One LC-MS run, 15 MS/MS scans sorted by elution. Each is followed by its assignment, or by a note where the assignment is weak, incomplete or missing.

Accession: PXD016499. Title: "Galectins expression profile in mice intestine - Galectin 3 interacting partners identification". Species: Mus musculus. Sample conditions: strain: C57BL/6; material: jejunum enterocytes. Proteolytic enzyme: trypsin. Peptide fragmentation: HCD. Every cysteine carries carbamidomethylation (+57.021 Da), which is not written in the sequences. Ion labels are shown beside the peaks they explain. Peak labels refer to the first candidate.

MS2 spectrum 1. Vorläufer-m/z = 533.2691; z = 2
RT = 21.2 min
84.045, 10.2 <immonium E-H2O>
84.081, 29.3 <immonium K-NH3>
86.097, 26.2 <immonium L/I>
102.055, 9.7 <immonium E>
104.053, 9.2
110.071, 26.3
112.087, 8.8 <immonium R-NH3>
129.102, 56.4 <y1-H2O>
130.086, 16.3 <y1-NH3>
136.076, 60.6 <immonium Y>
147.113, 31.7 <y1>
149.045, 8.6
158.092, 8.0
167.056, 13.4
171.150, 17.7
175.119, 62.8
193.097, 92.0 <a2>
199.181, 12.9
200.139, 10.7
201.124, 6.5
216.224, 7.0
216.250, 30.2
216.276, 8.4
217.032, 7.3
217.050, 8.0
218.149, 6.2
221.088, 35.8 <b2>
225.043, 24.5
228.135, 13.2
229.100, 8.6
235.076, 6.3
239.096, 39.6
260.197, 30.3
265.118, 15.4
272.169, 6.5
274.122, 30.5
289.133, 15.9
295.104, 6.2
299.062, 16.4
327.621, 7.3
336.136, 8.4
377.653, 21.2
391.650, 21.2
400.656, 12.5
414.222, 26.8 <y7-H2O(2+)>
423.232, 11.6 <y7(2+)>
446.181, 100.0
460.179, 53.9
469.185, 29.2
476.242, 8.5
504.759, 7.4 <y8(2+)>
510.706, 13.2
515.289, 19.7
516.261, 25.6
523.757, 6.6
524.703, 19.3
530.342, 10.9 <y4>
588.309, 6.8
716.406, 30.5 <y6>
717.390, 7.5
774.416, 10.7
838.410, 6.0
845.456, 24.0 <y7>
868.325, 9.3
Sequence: GYEGENLRK [99%]
Formula: C45H72N14O16 | Error: -1.3 ppm | Precursor neutral mass: 1064.524 Da | Order not shown by the fragments: G4-E5, N6-R8

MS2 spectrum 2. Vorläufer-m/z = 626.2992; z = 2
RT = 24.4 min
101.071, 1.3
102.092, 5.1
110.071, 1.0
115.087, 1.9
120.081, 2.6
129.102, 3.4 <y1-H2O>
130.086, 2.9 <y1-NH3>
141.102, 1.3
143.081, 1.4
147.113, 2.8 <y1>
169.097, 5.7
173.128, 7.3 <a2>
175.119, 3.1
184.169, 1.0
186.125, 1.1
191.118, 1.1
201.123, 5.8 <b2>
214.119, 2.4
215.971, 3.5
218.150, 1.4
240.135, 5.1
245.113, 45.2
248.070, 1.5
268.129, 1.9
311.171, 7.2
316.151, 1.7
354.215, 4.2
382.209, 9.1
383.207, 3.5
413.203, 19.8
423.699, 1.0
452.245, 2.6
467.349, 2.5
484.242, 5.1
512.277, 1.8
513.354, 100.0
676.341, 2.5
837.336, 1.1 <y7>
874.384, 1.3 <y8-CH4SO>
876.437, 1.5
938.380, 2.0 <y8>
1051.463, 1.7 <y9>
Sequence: TVITENM(+15.99)EGNK [90%]
Formula: C50H86N14O21S | Error: +2.1 ppm | Precursor neutral mass: 1250.584 Da | Order not shown by the fragments: T1-V2, E5-N10

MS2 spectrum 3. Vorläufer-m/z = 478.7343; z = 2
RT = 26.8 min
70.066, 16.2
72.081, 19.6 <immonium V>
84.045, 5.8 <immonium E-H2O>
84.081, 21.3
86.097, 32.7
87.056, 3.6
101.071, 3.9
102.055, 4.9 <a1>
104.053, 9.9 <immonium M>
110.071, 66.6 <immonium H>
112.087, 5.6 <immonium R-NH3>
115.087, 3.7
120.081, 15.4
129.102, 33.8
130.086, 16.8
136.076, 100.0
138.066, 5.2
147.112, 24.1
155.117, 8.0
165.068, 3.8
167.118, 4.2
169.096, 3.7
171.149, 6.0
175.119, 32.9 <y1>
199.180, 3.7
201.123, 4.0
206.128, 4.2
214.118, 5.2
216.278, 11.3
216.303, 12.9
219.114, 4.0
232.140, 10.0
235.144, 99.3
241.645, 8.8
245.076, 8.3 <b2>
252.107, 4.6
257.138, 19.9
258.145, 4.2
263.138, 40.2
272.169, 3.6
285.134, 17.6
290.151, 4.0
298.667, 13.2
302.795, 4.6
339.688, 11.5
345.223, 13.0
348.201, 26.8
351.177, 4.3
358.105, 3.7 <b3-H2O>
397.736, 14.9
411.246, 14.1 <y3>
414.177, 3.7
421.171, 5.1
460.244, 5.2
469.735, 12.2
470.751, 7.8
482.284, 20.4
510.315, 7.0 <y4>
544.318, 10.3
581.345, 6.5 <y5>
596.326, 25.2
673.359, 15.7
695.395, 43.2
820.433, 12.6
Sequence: EDMAVHVR [75%]
Precursor neutral mass: 955.454 Da
Likely co-fragmented peptide: YVVNHLGR/2 at m/z 479.27, with y2 232.140, b2 263.138, y3 345.223, y4 482.284, y5 596.326, y6 695.395

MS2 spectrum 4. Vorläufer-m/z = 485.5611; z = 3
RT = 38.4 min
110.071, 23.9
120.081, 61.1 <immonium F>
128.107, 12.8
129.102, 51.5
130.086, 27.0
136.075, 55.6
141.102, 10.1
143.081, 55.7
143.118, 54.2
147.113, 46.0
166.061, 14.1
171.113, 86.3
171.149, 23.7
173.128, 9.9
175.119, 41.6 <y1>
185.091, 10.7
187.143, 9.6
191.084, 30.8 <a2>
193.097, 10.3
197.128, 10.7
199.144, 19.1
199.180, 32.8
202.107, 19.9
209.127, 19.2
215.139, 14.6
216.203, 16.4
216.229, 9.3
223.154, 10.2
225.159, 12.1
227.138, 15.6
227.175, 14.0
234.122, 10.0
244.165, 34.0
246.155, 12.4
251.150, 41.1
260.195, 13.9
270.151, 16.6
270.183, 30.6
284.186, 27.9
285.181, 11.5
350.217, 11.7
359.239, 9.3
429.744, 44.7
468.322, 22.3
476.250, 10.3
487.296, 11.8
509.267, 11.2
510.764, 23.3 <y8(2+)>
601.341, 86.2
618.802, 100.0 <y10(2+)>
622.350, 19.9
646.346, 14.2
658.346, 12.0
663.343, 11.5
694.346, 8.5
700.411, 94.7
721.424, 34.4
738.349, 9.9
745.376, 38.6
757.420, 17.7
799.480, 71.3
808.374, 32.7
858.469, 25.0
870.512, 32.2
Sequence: SMSELRDQEFGR [90%]
Formula: C59H95N19O22S | Error: -0.3 ppm | Precursor neutral mass: 1453.661 Da | Order not shown by the fragments: S1-M2, S3-E4, L5-G11
Likely co-fragmented peptide: VAVVNQIAR/2 at m/z 485.30, with b2 171.113, y2 246.155, b3 270.183, y3 359.239, y4 487.296, y5 601.341, y6 700.411, y7 799.480, y8 870.512

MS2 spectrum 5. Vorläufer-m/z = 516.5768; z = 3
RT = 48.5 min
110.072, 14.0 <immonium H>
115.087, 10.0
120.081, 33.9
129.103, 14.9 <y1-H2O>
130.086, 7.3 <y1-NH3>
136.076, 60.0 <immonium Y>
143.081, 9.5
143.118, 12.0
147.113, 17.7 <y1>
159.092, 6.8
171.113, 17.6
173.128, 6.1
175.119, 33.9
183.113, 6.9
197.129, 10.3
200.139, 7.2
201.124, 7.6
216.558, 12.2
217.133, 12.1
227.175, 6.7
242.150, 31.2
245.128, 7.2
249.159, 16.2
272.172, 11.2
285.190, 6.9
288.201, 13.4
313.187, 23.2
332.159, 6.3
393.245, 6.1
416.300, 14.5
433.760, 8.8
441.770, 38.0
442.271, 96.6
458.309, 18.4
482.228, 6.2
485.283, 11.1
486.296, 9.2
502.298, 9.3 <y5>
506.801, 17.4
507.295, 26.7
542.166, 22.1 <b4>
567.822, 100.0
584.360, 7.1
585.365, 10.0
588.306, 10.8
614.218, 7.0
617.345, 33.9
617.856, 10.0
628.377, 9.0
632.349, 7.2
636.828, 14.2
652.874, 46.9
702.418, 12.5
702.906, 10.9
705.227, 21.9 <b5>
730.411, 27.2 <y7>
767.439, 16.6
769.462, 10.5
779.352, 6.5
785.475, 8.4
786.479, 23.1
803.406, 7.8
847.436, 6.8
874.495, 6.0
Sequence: HEDCYILDQGGLK [90%]
Formula: C66H102N18O23S | Error: -0.0 ppm | Precursor neutral mass: 1546.709 Da | Order not shown by the fragments: H1-C4, L7-D8, Q9-L12

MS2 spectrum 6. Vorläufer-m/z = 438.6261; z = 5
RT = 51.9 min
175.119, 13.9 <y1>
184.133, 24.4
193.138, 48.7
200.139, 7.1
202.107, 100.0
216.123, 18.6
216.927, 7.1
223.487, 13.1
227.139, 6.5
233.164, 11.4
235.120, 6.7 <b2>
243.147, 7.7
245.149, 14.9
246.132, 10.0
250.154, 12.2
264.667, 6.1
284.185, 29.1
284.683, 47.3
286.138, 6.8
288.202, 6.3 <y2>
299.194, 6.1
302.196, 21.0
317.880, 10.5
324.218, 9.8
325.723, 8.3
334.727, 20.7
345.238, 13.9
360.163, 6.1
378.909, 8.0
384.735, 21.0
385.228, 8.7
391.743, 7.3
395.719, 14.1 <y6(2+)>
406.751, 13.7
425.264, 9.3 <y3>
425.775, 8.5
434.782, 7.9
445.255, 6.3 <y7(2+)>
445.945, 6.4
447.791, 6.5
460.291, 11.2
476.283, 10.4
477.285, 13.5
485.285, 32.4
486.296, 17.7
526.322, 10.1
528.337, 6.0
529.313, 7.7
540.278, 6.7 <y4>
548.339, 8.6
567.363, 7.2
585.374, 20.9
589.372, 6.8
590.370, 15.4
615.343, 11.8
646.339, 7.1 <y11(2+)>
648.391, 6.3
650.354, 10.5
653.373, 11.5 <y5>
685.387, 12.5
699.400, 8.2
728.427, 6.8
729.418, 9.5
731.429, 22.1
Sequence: HPGDSIYKDVTSVHLDHLR [90%]
Formula: C96H149N29O30 | Error: -3.8 ppm | Precursor neutral mass: 2188.094 Da | Order not shown by the fragments: H1-P2, G3-K8, D9-S12

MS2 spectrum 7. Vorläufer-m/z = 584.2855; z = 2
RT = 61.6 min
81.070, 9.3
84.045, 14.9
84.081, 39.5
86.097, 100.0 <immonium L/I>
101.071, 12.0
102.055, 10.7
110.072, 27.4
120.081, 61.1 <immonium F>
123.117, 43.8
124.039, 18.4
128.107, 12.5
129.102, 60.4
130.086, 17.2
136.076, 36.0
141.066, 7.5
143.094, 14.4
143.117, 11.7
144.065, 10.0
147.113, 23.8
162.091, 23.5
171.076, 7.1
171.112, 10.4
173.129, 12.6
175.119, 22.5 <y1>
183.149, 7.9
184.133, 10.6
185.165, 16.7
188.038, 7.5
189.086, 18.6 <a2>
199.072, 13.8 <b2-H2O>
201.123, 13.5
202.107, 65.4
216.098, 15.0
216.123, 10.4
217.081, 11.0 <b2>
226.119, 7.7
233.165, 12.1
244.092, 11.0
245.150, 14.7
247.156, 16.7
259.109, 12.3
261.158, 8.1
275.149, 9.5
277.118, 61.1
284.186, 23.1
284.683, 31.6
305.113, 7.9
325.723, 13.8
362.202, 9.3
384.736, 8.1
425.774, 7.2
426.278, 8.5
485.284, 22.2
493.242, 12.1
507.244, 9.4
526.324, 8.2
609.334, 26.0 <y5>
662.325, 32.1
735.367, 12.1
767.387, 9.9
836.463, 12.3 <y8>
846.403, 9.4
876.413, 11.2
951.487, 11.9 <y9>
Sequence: DTDGGITSFVR [90%]
Formula: C49H78N14O19 | Error: -0.3 ppm | Precursor neutral mass: 1166.556 Da | Order not shown by the fragments: D1-T2, G4-I6, T7-V10

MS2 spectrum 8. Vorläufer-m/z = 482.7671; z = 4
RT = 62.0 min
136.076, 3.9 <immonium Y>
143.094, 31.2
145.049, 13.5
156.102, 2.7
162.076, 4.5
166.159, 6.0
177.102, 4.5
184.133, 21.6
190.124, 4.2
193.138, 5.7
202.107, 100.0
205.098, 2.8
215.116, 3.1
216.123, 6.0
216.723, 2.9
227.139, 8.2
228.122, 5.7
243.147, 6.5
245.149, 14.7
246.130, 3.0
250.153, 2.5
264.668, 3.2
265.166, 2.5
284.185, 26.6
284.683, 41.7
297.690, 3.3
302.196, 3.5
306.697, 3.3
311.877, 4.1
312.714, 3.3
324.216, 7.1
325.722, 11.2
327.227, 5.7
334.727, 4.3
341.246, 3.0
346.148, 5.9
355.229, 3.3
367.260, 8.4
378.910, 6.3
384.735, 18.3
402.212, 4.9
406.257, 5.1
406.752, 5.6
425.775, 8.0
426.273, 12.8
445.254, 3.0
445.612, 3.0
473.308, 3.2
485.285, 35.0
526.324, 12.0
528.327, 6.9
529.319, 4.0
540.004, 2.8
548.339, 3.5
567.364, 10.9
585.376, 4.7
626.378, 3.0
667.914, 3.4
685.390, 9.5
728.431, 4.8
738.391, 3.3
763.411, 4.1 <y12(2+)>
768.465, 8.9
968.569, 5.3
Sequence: VGFVTYNKVLHFYNVK [60%]
Precursor neutral mass: 1927.039 Da

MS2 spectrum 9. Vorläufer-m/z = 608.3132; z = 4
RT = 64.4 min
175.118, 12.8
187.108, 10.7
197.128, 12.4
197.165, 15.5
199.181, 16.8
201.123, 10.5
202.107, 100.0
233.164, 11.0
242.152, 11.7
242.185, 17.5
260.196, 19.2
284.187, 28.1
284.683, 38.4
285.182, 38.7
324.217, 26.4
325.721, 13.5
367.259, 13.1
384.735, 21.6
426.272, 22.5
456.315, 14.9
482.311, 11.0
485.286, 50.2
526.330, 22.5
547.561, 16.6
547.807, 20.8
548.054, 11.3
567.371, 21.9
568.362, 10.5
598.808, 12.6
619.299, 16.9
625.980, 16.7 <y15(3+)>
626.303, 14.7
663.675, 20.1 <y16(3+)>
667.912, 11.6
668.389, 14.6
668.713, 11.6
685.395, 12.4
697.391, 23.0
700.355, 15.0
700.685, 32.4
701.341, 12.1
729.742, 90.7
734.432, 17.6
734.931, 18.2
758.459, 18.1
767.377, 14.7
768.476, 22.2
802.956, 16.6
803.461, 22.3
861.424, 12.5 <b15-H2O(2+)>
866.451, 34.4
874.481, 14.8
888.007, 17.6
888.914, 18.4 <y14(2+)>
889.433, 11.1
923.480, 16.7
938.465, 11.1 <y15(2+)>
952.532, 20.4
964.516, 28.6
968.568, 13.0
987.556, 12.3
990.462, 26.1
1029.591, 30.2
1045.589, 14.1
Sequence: EAIQLVNTREEVEDLCRLDK [60%]
Precursor neutral mass: 2429.224 Da

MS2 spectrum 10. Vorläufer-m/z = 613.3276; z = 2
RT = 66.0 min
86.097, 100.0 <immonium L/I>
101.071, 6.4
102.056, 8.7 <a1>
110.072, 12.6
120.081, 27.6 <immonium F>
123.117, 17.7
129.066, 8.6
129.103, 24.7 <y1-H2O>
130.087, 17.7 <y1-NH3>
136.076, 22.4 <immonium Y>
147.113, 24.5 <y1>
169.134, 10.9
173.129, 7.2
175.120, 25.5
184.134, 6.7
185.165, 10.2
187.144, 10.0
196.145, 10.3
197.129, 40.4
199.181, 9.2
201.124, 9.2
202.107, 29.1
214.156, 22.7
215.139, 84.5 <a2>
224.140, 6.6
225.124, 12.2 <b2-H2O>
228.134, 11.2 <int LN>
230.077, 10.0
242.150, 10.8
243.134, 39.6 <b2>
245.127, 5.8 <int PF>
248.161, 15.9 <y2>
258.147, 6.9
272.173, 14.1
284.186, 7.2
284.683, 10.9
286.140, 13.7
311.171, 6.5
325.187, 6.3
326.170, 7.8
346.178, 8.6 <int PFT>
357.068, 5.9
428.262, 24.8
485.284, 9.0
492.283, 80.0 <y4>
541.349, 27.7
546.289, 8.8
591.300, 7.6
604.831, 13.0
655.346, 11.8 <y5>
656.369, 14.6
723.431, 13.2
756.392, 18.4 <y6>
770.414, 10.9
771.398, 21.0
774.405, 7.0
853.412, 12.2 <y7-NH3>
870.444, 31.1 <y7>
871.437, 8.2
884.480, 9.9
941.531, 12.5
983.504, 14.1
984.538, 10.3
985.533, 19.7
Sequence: ELLNTYPFTK [99%]
Formula: C58H88N12O17 | Error: +1.3 ppm | Precursor neutral mass: 1224.641 Da | Order not shown by the fragments: E1-L2, P7-F8

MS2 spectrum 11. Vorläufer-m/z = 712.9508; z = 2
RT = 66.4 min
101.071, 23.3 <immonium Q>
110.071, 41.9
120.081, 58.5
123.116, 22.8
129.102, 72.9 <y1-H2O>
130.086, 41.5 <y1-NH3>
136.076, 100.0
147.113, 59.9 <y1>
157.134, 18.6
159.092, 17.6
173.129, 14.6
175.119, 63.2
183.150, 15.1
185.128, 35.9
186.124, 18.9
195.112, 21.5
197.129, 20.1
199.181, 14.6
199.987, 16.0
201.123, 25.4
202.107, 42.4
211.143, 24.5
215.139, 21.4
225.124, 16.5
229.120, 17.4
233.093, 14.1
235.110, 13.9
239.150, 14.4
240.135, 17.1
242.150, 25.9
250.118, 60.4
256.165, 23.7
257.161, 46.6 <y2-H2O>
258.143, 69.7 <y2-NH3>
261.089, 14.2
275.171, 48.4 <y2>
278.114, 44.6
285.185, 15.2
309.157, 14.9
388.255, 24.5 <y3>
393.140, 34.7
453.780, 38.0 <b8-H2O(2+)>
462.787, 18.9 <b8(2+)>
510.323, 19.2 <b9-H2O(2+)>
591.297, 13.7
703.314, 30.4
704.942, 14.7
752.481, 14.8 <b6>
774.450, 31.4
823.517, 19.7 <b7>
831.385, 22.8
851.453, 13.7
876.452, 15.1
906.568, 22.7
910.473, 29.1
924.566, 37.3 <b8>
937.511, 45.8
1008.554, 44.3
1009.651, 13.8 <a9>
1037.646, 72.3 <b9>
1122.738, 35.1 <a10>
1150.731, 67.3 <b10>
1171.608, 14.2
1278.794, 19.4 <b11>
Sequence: LRLQQLATLIQK [99%]
Formula: C64H117N19O17 | Error: -0.3 ppm | Precursor neutral mass: 1423.887 Da | Order not shown by the fragments: L1-L6
Likely co-fragmented peptide: IAAYAYSALSQIR/2 at m/z 713.89, with y1 175.119, b2 185.128, b3 256.165, y7 774.450, y8 937.511, y9 1008.554, y10 1171.608

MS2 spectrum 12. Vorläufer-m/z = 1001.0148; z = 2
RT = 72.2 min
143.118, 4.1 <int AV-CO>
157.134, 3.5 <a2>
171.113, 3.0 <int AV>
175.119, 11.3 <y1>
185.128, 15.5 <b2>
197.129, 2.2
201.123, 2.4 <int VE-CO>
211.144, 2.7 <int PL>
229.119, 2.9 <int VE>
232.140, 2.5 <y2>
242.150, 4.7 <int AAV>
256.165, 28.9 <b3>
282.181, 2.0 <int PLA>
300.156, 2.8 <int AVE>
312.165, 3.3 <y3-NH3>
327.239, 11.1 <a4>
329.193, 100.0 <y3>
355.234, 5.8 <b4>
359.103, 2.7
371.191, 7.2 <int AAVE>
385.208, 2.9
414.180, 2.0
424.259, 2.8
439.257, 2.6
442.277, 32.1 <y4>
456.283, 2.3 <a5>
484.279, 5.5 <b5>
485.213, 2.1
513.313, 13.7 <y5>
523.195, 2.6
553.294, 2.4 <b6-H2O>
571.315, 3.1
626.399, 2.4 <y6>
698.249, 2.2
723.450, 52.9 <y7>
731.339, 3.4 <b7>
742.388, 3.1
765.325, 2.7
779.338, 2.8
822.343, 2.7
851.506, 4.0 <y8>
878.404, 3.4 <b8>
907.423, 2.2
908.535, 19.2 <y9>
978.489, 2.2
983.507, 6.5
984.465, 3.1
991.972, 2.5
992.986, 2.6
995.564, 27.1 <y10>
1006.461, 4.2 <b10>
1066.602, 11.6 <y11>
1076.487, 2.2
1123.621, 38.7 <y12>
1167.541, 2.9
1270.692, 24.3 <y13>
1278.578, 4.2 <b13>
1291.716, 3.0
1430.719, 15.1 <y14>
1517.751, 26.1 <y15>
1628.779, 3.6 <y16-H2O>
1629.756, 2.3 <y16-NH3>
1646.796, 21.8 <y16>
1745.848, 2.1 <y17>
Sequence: IAAVESCFGASGQPLALPGR [99%]
Formula: C87H141N25O27S | Error: +0.1 ppm | Precursor neutral mass: 2000.015 Da | Order not shown by the fragments: I1-A2

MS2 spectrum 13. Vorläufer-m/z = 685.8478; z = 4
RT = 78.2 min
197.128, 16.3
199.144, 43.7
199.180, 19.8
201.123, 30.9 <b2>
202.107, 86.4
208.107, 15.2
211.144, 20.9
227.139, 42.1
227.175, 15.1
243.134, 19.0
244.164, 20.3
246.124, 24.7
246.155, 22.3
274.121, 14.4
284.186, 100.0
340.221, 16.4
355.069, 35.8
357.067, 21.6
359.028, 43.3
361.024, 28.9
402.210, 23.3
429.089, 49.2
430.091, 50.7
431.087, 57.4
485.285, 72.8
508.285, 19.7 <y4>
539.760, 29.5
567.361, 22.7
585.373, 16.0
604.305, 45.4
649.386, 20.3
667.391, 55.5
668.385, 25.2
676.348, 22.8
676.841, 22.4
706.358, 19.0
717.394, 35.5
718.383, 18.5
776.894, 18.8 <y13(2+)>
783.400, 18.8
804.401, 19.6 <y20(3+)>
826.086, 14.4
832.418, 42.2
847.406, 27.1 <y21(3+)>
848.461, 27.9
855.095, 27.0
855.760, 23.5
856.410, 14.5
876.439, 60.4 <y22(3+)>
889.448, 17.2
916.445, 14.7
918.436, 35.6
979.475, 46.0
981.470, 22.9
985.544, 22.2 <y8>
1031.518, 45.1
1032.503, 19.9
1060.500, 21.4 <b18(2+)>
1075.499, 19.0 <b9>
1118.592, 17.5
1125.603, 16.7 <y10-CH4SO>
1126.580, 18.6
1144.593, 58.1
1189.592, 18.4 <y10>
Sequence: ISETEFRDPIYSIGM(+15.99)HNLLAYVR [90%]
Formula: C123H190N32O37S | Error: -2.5 ppm | Precursor neutral mass: 2739.362 Da | Order not shown by the fragments: T4-P9, Y11-I13, G14-M15, H16-L18, A20-R23

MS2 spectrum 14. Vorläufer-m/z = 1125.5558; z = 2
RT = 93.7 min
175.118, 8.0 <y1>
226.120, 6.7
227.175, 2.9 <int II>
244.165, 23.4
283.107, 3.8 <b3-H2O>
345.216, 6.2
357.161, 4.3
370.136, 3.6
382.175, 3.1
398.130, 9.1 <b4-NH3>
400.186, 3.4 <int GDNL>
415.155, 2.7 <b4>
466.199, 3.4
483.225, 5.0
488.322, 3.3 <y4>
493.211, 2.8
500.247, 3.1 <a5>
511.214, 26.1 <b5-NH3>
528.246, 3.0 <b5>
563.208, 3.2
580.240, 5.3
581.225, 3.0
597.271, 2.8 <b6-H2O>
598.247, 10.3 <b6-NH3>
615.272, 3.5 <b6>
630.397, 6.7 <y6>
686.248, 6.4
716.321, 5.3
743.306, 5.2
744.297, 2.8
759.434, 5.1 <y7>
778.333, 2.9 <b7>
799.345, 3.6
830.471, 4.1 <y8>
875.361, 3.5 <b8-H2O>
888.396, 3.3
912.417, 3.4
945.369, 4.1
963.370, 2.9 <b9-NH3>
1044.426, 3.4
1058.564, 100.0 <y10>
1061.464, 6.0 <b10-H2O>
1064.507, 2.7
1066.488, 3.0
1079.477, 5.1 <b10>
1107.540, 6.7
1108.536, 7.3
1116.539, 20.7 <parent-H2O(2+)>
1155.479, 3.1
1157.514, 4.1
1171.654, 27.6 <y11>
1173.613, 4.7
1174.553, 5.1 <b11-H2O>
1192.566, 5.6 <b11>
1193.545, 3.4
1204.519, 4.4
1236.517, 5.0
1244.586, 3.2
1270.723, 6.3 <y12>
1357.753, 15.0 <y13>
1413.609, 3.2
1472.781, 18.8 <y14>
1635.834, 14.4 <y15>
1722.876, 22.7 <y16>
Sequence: QGDNLSYDSVIPMAEAASIIR [99%]
Formula: C96H156N26O34S | Error: -1.2 ppm | Precursor neutral mass: 2249.097 Da | Order not shown by the fragments: Q1-N4, P12-M13, S18-I20

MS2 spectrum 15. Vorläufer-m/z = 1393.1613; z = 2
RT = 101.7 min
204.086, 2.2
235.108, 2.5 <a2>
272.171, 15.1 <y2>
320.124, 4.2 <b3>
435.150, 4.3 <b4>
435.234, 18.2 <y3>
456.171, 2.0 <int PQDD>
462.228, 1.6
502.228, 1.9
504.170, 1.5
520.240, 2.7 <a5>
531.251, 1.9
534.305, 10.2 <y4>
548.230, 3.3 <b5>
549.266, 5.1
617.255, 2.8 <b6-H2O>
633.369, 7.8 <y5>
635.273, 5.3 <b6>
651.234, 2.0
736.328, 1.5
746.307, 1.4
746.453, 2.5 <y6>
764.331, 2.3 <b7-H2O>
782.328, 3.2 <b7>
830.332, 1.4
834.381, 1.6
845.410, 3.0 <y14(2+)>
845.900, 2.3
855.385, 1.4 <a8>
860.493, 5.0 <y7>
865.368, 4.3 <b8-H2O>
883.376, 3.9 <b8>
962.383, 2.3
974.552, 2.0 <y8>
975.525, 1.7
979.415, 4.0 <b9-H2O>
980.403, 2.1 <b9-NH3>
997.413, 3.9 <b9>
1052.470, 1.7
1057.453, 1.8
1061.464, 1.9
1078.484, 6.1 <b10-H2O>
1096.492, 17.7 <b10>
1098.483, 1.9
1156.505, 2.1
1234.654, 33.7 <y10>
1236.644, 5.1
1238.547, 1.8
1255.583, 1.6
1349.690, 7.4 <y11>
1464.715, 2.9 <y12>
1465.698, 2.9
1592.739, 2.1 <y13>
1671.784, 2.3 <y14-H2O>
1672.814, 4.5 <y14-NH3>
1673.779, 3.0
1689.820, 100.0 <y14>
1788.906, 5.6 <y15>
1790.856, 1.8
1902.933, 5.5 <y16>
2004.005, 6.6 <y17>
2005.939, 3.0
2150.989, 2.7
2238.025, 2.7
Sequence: DFGDLSFTNVPQDDPYNNLVVYPR [99%]
Formula: C126H181N31O41 | Error: +1.8 ppm | Precursor neutral mass: 2784.308 Da | Order not shown by the fragments: D1-G3, P15-Y16, P23-R24